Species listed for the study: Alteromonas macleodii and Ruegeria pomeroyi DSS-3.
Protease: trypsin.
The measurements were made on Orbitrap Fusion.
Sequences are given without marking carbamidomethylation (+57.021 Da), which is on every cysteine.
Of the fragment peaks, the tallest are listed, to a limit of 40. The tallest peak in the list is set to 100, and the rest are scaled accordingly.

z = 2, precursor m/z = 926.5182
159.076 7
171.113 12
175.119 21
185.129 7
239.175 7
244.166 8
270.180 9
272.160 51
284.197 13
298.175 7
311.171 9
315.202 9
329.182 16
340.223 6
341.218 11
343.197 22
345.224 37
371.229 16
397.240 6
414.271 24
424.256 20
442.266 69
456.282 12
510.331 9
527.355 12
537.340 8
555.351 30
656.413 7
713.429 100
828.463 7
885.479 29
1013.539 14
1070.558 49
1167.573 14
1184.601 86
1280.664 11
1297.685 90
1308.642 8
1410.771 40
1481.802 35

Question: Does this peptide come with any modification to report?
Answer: Nope.

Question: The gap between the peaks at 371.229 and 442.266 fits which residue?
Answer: The gap amounts to 71.037; the matching residue is alanine (A) at residue mass 71.037.

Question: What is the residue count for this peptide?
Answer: 19 residues long.

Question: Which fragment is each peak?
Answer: 159.08 (b2); 171.11 (int GI); 175.12 (y1); 185.13 (int AI); 244.17 (a3); 270.18 (int GIV); 272.16 (b3); 284.20 (int IVA); 341.22 (int IIN); 345.22 (y3); 371.23 (b4); 414.27 (a5); 424.26 (b5-H2O); 442.27 (b5); 527.36 (a6); 537.34 (b6-H2O); 555.35 (b6); 656.41 (y6); 713.43 (y7); 828.46 (y8); 885.48 (y9); 1013.54 (y10); 1070.56 (y11); 1167.57 (y12-NH3); 1184.60 (y12); 1280.66 (y13-NH3); 1297.69 (y13); 1410.77 (y14); 1481.80 (y15)

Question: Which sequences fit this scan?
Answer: TGIVAIINGQGDGPTIGLR
Confidence: 99%

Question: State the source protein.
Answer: Amidohydrolase family protein (SPO2468, Q5LQM0, Ruegeria pomeroyi), residues 57 to 75.

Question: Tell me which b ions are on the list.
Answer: b2, b3, b4, b5 and b6.

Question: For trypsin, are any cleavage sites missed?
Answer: No missed sites.

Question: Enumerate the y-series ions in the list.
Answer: y1, y3, y6, y7, y8, y9, y10, y11, y12, y13, y14 and y15.